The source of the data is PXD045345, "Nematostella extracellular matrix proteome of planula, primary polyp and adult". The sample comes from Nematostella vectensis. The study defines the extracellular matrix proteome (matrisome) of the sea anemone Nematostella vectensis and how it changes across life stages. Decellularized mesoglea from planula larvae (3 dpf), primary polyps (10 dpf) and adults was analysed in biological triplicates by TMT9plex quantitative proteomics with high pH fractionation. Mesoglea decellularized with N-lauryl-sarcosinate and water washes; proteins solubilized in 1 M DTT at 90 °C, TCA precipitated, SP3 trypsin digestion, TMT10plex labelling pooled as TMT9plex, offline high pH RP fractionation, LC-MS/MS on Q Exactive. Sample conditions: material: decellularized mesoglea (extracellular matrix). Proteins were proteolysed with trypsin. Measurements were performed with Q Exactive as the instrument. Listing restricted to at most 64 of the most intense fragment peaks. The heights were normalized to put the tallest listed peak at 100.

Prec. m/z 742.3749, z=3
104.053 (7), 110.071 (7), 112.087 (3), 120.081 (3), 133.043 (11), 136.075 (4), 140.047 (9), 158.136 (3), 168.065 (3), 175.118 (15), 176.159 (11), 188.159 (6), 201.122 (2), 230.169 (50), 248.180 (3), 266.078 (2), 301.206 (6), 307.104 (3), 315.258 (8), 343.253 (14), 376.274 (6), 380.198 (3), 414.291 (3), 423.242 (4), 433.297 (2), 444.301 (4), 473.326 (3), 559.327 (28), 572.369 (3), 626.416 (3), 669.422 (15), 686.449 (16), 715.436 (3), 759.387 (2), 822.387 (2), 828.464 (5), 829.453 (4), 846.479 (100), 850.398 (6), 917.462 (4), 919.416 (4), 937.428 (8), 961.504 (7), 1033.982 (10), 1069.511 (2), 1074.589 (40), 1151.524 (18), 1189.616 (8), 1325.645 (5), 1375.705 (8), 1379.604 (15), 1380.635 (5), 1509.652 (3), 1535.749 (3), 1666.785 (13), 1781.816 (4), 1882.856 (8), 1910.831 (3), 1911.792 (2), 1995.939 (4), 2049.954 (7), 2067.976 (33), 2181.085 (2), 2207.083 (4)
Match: [TMT6plex]-LTDMC[Carbamidomethyl]SVDLDC[Carbamidomethyl]PGK[TMT6plex]R
Confidence: 99%
PTMs: a TMT 6/10/11-plex tag on the N-terminus, carbamidomethylation on C5, carbamidomethylation on C11 and a TMT 6/10/11-plex tag on K14; Molecular formula: C86[13C]8H159N23[15N]2O30S3; Mass error: -1.2 ppm; Share of listed intensity explained: 67%; Cleavages seen: 12 of 14; Protein: WAP domain-containing protein (NEMVEDRAFT_v1g113727, A7SCV5); Location: 77-91; Taxon: Nematostella vectensis; Precursor neutral mass: 2224.103 Da; Cleavage: one end was not made by the enzyme
Matched peaks: y1 +R (175.118), y4 +PGK[TMT6plex] (686.449), y5 +C[Carbamidomethyl] (846.479), y6 +D (961.504), y7 +L (1074.589), y8 +D (1189.616), y10 +SV (1375.705), y11 +C[Carbamidomethyl] (1535.749), y12 +M (1666.785), y13 +D (1781.816), y14 +T (1882.856), b1 +[TMT6plex]-L (343.253), b2 +T (444.301), b3 +D (559.327), b5 +MC[Carbamidomethyl] (850.398), b6 +S (937.428), b8 +VD (1151.524), y3-NH3 (572.369), y4-NH3 (669.422), y5-NH3 (829.453), b6-H2O (919.416), a1 (315.258), Imm-M (104.053), Imm-R-NH3 (112.087), Imm-C(cam) (133.043), tag ion (230.169)